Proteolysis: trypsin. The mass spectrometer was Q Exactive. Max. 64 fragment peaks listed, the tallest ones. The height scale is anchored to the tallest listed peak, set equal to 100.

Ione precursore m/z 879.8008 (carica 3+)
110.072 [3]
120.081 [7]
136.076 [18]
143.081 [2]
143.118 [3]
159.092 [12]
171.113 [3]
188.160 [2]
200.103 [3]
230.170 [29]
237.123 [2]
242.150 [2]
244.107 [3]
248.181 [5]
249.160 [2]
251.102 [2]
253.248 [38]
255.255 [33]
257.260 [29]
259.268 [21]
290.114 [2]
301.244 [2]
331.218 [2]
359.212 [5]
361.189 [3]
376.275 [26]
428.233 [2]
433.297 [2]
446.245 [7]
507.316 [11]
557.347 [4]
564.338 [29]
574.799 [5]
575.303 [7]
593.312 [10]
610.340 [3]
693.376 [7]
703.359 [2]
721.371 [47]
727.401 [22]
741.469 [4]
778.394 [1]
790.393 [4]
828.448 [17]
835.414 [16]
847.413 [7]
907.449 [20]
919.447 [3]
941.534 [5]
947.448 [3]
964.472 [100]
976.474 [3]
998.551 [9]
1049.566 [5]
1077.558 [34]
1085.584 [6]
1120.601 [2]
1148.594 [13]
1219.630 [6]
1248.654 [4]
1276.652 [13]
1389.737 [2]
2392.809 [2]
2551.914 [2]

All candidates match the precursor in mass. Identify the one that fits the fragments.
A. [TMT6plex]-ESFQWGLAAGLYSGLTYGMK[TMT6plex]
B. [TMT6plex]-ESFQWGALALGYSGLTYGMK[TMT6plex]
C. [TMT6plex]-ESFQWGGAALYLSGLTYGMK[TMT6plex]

The answer is A. Tally of matched b and y ions: 20 for A, 18 for B and 15 for C.

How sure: 99%
Labelled peaks: 376.275 [y(1)], 507.316 [y(2)], 564.338 [y(3)], 727.401 [y(4)], 828.448 [y(5)], 941.534 [y(6)], 998.551 [y(7)], 1085.584 [y(8)], 1248.654 [y(9)], 359.212 [b(1)], 446.245 [b(2)], 593.312 [b(3)], 721.371 [b(4)], 907.449 [b(5)], 964.472 [b(6)], 1077.558 [b(7)], 1148.594 [b(8)], 1219.630 [b(9)], 1276.652 [b(10)], 1389.737 [b(11)], 428.233 [b(2)-18], 575.303 [b(3)-18], 703.359 [b(4)-18], 947.448 [b(6)-17], 331.218 [a(1)], 693.376 [a(4)], 1049.566 [a(7)], 1120.601 [a(8)], 143.081 [int. AA], 143.118 [int. GL-28], 171.113 [int. GL], 200.103 [int. AAG], 242.150 [int. GLA], 244.107 [int. WG], 251.102 [int. YS], 120.081 [imm. F], 136.076 [imm. Y], 159.092 [imm. W], 230.170 [tag ion]